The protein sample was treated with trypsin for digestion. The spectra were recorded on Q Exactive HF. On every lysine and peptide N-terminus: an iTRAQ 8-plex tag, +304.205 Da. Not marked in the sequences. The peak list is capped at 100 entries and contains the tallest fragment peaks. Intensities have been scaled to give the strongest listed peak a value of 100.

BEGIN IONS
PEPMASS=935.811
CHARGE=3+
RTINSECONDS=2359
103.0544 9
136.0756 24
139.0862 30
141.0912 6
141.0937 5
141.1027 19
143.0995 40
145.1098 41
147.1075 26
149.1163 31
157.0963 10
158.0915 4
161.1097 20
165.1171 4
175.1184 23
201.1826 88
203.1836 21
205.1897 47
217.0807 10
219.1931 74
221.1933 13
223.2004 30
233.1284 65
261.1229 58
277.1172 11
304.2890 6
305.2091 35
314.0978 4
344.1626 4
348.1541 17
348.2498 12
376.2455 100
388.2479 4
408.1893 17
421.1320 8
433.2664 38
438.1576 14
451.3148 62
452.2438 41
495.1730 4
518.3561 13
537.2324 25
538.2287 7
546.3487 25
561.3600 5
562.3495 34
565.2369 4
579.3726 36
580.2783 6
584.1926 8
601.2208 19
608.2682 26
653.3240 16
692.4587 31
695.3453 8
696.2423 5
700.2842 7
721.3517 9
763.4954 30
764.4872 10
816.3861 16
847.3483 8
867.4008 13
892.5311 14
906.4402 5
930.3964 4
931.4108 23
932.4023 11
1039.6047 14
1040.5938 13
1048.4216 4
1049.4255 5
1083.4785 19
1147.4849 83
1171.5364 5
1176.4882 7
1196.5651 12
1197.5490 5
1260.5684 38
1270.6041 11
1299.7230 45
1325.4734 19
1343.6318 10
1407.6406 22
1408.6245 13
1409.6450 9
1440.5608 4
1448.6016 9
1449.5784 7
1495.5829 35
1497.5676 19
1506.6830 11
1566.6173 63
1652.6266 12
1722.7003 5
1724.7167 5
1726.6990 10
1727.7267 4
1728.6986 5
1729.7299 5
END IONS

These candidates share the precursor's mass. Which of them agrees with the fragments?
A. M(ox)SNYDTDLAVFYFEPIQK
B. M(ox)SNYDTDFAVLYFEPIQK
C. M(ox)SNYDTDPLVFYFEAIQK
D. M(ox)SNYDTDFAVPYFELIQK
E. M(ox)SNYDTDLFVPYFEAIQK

Choice E, M(ox)SNYDTDLFVPYFEAIQK.

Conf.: 99%
Peaks accounted for: 1147.4849 (b7); 451.3148 (y1); 1299.7230 (y8); 452.2438 (b1); 1260.5684 (b8); 579.3726 (y2); 305.2091 (whole tag); 562.3495 (y2-17); 692.4587 (y3); 763.4954 (y4); 608.2682 (internal PYFEA); 537.2324 (internal PYFE); 136.0756 (imm Y); 931.4108 (b5); 1407.6406 (b9); 408.1893 (internal PYF); 348.1541 (internal FEA); 653.3240 (b3); 816.3861 (b4); 1039.6047 (y6); 892.5311 (y5); 1196.5651 (b8-64); 1506.6830 (b10); 1343.6318 (b9-64); 721.3517 (internal PYFEAI); 495.1730 (internal YDTD)